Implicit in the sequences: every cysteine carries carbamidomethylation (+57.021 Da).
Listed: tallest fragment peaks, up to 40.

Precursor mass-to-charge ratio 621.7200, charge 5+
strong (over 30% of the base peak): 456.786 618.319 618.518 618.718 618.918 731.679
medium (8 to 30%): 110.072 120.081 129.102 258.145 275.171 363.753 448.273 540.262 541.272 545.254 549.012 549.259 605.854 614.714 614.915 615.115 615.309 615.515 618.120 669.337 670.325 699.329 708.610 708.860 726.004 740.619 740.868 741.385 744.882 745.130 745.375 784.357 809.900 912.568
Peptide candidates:
1. KKRVEISAPSNFEHRVHTGFDQHEQK | 90%
Elemental formula: C135H210N44O41; Calculated monoisotopic mass: 3103.5700 Da; Matched intensity: 69%; Bonds covered: 11 of 25; Protein: Serine/threonine-protein kinase PAK 4 (PAK4, O96013); Taxon: Homo sapiens; Precursor neutral mass: 3103.564 Da
Peak annotations:
- y2, 275.171
- y4, 541.272
- y5, 669.337
- y6, 784.357
- y9^2+, 545.254
- y13^2+, 809.900
- y13^3+, 540.262
- y16^3+, 670.325
- y17^3+, 699.329
- y18^3+, 731.679
- b2^2+, 129.102
- b8, 912.568
- b8^2+, 456.786
- b11^2+, 605.854
- y2-NH3, 258.145
- b8-NH3^2+, 448.273
- prec-H2O^5+, 618.120
- prec-NH3^5+, 618.319
- Imm-H, 110.072
- Imm-F, 120.081
- prec-NH3^5+ isotope, 618.518
- prec-NH3^5+ 2nd isotope, 618.718
- prec-NH3^5+ 3rd isotope, 618.918

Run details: The material is from Homo sapiens. Digestion was done with trypsin. Fragmentation technique: HCD.